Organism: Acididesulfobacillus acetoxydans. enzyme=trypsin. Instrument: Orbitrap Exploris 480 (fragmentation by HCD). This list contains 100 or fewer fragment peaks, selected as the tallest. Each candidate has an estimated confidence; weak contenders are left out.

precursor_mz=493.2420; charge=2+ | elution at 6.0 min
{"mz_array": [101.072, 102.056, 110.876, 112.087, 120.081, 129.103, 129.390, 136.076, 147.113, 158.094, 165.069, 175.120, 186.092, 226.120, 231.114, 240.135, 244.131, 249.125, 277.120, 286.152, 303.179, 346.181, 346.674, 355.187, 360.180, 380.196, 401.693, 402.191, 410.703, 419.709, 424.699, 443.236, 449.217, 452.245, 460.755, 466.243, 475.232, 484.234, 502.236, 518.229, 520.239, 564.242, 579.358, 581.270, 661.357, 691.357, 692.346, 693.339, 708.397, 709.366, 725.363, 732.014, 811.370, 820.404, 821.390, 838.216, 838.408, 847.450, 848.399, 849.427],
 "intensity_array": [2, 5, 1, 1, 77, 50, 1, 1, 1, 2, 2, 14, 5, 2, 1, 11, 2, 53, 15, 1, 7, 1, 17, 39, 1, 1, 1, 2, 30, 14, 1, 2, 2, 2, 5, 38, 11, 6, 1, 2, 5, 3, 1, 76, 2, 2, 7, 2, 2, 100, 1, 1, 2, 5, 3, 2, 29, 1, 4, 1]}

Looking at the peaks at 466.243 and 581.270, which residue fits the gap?
For a gap of 115.027, the match is aspartate (D), with residue mass 115.027.

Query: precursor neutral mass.
First m/z − 1.00728, then × 2: 984.469 Da.

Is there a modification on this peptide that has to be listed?
Negative.

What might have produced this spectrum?
FEKDYQR 99%

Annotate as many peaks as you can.
175.120: y1; 303.179: y2; 466.243: y3; 581.270: y4; 709.366: y5; 355.187: y5²⁺; 838.408: y6; 419.709: y6²⁺; 277.120: b2; 520.239: b4; 811.370: b6; 158.094: y1-NH3; 286.152: y2-NH3; 449.217: y3-NH3; 564.242: y4-NH3; 691.357: y5-H2O; 692.346: y5-NH3; 346.181: y5-H2O²⁺; 346.674: y5-NH3²⁺; 820.404: y6-H2O; 821.390: y6-NH3; 410.703: y6-H2O²⁺; 502.236: b4-H2O; 249.125: a2; 484.234: p-H2O²⁺; 244.131: internal KD; 101.072: imm. Q; 102.056: imm. E; 112.087: imm. R-NH3; 120.081: imm. F; 136.076: imm. Y

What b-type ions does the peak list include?
b2, b4 and b6.

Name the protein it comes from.
Inosine-5'-monophosphate dehydrogenase (guaB, A0A8S0VY11), residues 141 to 147.

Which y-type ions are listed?
y1, y2, y3, y4, y5 and y6.

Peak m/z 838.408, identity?
That's y6 at m/z 838.408, in other words the last 6 residues (EKDYQR), charge 1+.